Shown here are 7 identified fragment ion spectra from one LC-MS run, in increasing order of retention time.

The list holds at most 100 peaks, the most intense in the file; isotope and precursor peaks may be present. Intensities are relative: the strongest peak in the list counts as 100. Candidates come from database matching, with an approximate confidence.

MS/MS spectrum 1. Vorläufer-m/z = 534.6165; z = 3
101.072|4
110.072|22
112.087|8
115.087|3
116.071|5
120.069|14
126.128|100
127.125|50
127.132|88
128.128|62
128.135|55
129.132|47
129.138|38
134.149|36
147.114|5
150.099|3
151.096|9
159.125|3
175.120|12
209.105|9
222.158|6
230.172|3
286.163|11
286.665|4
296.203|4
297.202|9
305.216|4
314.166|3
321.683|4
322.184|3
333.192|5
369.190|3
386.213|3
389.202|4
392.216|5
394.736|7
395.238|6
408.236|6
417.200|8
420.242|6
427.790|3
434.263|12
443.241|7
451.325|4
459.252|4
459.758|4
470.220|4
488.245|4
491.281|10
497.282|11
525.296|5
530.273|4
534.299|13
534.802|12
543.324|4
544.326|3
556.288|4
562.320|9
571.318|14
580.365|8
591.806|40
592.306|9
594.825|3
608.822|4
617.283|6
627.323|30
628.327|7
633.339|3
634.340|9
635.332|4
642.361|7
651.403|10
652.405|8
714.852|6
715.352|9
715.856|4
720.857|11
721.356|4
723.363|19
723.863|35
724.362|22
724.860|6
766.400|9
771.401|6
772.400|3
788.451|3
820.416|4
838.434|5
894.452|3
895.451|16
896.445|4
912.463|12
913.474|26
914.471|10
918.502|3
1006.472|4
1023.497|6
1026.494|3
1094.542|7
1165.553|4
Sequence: [TMTpro]-DAAQERPSGPGGR, probability 99%
Explained intensity: 58%; From protein: MAP6 domain-containing protein 1 (Map6d1, Q14BB9)
Fragment matches: 101.072 -> imm(Q), 112.087 -> imm(R-17), 126.128 -> reporter, 127.125 -> reporter, 127.132 -> reporter, 128.128 -> reporter, 128.135 -> reporter, 129.132 -> reporter, 129.138 -> reporter, 134.149 -> reporter, 175.120 -> y1, 305.216 -> tag ion, 314.166 -> y7^2, 369.190 -> y4-17, 386.213 -> y4, 392.216 -> y8^2, 420.242 -> b1, 443.241 -> y5, 491.281 -> b2, 530.273 -> y6, 556.288 -> y11^2, 562.320 -> b3, 591.806 -> y12^2, 592.306 -> y12^2+i, 608.822 -> b9^2, 627.323 -> y7, 628.327 -> y7+i, 766.400 -> y8-17, 894.452 -> y9-18, 895.451 -> y9-17, 912.463 -> y9, 1023.497 -> y10-17, 1094.542 -> y11-17

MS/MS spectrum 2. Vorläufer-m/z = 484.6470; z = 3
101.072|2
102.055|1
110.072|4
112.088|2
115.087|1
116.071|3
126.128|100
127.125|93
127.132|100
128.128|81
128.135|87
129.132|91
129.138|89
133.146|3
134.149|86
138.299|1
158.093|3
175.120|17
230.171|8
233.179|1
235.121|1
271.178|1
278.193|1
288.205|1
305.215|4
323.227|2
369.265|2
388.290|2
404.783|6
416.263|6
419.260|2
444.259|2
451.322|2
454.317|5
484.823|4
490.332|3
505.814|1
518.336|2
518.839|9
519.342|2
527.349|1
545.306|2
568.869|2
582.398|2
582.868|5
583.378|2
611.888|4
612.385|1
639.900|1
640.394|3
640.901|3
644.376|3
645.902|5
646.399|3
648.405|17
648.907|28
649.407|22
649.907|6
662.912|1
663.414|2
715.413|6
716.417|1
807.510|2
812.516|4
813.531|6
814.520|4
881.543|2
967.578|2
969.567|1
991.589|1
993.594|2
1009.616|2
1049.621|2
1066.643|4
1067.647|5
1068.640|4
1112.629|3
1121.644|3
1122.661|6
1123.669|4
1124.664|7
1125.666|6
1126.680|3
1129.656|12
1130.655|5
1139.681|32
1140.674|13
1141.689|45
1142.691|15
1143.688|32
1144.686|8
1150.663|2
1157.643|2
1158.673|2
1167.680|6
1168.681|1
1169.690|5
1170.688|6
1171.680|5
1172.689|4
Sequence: [TMTpro]-K[TMTpro]AVEQIR, probability 98%
Explained intensity: 66%
Fragment matches: 101.072 -> imm(Q), 102.055 -> imm(E), 112.088 -> imm(R-17), 126.128 -> reporter, 127.125 -> reporter, 127.132 -> reporter, 128.128 -> reporter, 128.135 -> reporter, 129.132 -> reporter, 129.138 -> reporter, 133.146 -> reporter, 134.149 -> reporter, 158.093 -> y1-17, 175.120 -> y1, 271.178 -> y2-17, 288.205 -> y2, 305.215 -> tag ion, 369.265 -> b1^2, 404.783 -> b2^2, 416.263 -> y3, 454.317 -> b3^2, 518.839 -> b4^2, 519.342 -> b4^2+i, 545.306 -> y4, 582.868 -> b5^2, 644.376 -> y5, 715.413 -> y6, 716.417 -> y6+i

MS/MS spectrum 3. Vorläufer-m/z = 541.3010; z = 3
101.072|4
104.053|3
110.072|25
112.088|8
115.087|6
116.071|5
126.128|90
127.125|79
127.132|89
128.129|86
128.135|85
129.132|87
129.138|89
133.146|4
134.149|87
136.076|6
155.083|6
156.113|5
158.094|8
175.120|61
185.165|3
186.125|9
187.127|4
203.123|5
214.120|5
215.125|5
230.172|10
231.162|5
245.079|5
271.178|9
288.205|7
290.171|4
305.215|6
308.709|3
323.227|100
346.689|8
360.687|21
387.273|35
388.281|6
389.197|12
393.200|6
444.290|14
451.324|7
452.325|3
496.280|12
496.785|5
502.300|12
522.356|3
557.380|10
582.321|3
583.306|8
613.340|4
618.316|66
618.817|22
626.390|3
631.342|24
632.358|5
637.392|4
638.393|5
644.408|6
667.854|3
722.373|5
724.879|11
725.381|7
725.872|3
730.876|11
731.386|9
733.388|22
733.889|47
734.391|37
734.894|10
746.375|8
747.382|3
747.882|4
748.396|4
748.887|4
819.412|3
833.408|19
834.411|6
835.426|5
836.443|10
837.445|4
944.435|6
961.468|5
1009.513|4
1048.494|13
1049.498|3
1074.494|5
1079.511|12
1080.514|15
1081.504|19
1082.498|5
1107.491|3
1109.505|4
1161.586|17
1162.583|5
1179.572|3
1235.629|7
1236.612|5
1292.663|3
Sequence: [TMTpro]-RLSQSDEDVIR, probability 99%
Explained intensity: 65%; From protein: WD repeat-containing protein 26 (Wdr26, Q8C6G8)
Fragment matches: 101.072 -> imm(Q), 112.088 -> imm(R-17), 126.128 -> reporter, 127.125 -> reporter, 127.132 -> reporter, 128.129 -> reporter, 128.135 -> reporter, 129.132 -> reporter, 129.138 -> reporter, 133.146 -> reporter, 134.149 -> reporter, 158.094 -> y1-17, 175.120 -> y1, 231.162 -> b1^2, 271.178 -> y2-17, 288.205 -> y2, 305.215 -> tag ion, 387.273 -> y3, 496.280 -> b6^2, 496.785 -> b6^2+i, 502.300 -> y4, 557.380 -> b2-17, 613.340 -> y5-18, 618.316 -> b8^2, 618.817 -> b8^2+i, 631.342 -> y5, 644.408 -> b3-17, 667.854 -> b9^2, 746.375 -> y6, 747.382 -> y6+i, 833.408 -> y7, 834.411 -> y7+i, 944.435 -> y8-17, 961.468 -> y8, 1048.494 -> y9, 1049.498 -> y9+i, 1161.586 -> y10, 1162.583 -> y10+i, 1235.629 -> b8

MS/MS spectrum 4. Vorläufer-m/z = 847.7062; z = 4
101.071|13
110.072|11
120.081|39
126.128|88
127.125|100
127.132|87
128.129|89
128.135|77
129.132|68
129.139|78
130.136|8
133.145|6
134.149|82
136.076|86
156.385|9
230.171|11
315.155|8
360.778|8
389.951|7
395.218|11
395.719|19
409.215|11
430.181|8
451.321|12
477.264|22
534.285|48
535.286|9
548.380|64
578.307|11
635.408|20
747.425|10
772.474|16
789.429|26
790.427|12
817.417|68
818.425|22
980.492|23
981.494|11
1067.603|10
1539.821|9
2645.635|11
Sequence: [TMTpro]-GDGPWYQFPTPEK[TMTpro]EFIDHSPK[TMTpro], probability 90%
Explained intensity: 89%; From protein: NADH dehydrogenase [ubiquinone] 1 beta subcomplex subunit 5, mitochondrial (Ndufb5, Q9CQH3)
Fragment matches: 101.071 -> imm(Q), 110.072 -> imm(H), 120.081 -> imm(F), 126.128 -> reporter, 127.125 -> reporter, 127.132 -> reporter, 128.129 -> reporter, 128.135 -> reporter, 129.132 -> reporter, 129.139 -> reporter, 130.136 -> reporter, 133.145 -> reporter, 134.149 -> reporter, 136.076 -> imm(Y), 451.321 -> y1, 477.264 -> b2, 534.285 -> b3, 535.286 -> b3+i, 548.380 -> y2, 635.408 -> y3, 772.474 -> y4, 789.429 -> a5, 790.427 -> a5+i, 817.417 -> b5, 818.425 -> b5+i, 980.492 -> b6, 981.494 -> b6+i

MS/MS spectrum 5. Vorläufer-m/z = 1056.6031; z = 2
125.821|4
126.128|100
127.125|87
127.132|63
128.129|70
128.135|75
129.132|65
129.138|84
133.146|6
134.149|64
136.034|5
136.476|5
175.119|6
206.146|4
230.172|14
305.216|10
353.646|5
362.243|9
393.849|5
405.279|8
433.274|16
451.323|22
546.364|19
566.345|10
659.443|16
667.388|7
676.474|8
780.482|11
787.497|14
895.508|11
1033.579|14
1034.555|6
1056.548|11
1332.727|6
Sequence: [TMTpro]-GALLQMDAIDLTDK[TMTpro], probability 99%
Explained intensity: 91%; From protein: Apoptosis-associated speck-like protein containing a CARD (Pycard, Q9EPB4)
Fragment matches: 126.128 -> reporter, 127.125 -> reporter, 127.132 -> reporter, 128.129 -> reporter, 128.135 -> reporter, 129.132 -> reporter, 129.138 -> reporter, 133.146 -> reporter, 134.149 -> reporter, 305.216 -> tag ion, 362.243 -> b1, 405.279 -> a2, 433.274 -> b2, 451.323 -> y1, 546.364 -> b3, 566.345 -> y2, 659.443 -> b4, 667.388 -> y3, 780.482 -> y4, 787.497 -> b5, 895.508 -> y5, 1033.579 -> b7, 1332.727 -> b10

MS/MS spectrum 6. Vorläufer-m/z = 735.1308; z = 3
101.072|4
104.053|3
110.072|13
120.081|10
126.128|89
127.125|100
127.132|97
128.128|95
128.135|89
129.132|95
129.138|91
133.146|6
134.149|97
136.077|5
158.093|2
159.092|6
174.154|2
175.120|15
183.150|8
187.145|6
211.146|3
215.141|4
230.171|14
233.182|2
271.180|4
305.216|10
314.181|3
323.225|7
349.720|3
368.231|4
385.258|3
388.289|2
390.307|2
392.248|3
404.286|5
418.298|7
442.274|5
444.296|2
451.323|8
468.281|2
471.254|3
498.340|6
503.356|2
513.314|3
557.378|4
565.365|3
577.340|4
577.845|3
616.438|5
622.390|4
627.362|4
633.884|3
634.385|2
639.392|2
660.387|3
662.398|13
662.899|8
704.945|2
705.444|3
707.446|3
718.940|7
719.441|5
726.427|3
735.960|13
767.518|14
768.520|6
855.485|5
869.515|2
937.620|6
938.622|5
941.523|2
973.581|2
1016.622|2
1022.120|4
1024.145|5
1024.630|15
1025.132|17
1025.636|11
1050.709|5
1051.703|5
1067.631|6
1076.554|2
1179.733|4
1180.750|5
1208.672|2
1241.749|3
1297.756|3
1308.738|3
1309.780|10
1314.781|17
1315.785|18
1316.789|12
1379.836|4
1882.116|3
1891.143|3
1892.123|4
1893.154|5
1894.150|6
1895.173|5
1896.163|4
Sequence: [TMTpro]-SK[TMTpro]AEELGLPILGVLR, probability 99%
Explained intensity: 73%
Fragment matches: 126.128 -> reporter, 127.125 -> reporter, 127.132 -> reporter, 128.128 -> reporter, 128.135 -> reporter, 129.132 -> reporter, 129.138 -> reporter, 133.146 -> reporter, 134.149 -> reporter, 158.093 -> y1-17, 175.120 -> y1, 271.180 -> y2-17, 305.216 -> tag ion, 392.248 -> b1, 444.296 -> y4, 557.378 -> y5, 577.340 -> b5^2, 577.845 -> b5^2+i, 633.884 -> b6^2, 634.385 -> b6^2+i, 662.398 -> b7^2, 662.899 -> b7^2+i, 718.940 -> b8^2, 719.441 -> b8^2+i, 767.518 -> y7, 768.520 -> y7+i, 937.620 -> y9, 938.622 -> y9+i, 1024.630 -> b4, 1025.636 -> b4+i, 1050.709 -> y10, 1051.703 -> y10+i, 1179.733 -> y11, 1379.836 -> y13
Probably co-isolated: [TMTpro]-VVLPMELPIR (2+, m/z 735.96): 385.258 -> y3, 498.340 -> y4, 503.356 -> b2, 616.438 -> b3, 855.485 -> y7, 973.581 -> b6, 1067.631 -> y9

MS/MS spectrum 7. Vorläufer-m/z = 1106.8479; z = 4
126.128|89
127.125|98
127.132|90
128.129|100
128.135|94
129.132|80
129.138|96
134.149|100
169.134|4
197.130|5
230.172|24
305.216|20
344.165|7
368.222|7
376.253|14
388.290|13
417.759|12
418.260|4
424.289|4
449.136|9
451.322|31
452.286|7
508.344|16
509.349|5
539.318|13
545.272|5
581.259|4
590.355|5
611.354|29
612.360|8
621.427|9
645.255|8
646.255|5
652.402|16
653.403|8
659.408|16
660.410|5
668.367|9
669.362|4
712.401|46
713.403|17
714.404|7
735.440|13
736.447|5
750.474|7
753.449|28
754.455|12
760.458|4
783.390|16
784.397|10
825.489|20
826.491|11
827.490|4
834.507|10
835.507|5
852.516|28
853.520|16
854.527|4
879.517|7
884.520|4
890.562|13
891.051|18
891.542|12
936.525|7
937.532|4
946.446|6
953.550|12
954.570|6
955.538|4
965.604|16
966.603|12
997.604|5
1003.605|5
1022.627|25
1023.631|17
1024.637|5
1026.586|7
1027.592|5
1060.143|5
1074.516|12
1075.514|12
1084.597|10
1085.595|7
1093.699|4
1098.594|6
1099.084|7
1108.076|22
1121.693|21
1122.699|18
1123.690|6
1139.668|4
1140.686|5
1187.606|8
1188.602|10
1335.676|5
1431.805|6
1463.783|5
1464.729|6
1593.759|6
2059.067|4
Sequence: [TMTpro]-AYLTVLGVPEK[TMTpro]PQISGFSSPVM[Oxidation]EGDLMQLTC[Carbamidomethyl]K[TMTpro], probability 85%
Explained intensity: 79%; From protein: Cell adhesion molecule 2 (Cadm2, Q8BLQ9)
Fragment matches: 126.128 -> reporter, 127.125 -> reporter, 127.132 -> reporter, 128.129 -> reporter, 128.135 -> reporter, 129.132 -> reporter, 129.138 -> reporter, 134.149 -> reporter, 169.134 -> int(VP-28), 197.130 -> int(VP), 305.216 -> tag ion, 344.165 -> int(PVM[Oxidation]), 376.253 -> b1, 449.136 -> int(M[Oxidation]EGD), 451.322 -> y1, 539.318 -> b2, 611.354 -> y2, 612.360 -> y2+i, 645.255 -> int(PVM[Oxidation]EGD), 646.255 -> int(PVM[Oxidation]EGD)+i, 652.402 -> b3, 653.403 -> b3+i, 659.408 -> int(PEK[TMTpro]), 660.410 -> int(PEK[TMTpro])+i, 712.401 -> y3, 713.403 -> y3+i, 714.404 -> y3+2i, 735.440 -> b4-18, 736.447 -> b4-18+i, 753.449 -> b4, 754.455 -> b4+i, 825.489 -> y4, 826.491 -> y4+i, 827.490 -> y4+2i, 834.507 -> b5-18, 835.507 -> b5-18+i, 852.516 -> b5, 853.520 -> b5+i, 854.527 -> b5+2i, 884.520 -> int(PEK[TMTpro]PQ), 890.562 -> b11^2, 936.525 -> y5-17, 937.532 -> y5-17+i, 953.550 -> y5, 965.604 -> b6, 966.603 -> b6+i, 997.604 -> int(PEK[TMTpro]PQI), 1022.627 -> b7, 1023.631 -> b7+i, 1024.637 -> b7+2i, 1084.597 -> y6, 1085.595 -> y6+i, 1093.699 -> a8, 1121.693 -> b8, 1122.699 -> b8+i

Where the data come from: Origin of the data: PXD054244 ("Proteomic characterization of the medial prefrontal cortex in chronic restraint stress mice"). Sample origin: Mus musculus. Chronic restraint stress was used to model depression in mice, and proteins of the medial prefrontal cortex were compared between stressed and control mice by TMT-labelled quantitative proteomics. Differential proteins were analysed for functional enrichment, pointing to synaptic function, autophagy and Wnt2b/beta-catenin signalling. Sample details: material: medial prefrontal cortex. The digest was prepared with trypsin. Which instrument? Orbitrap Fusion Lumos.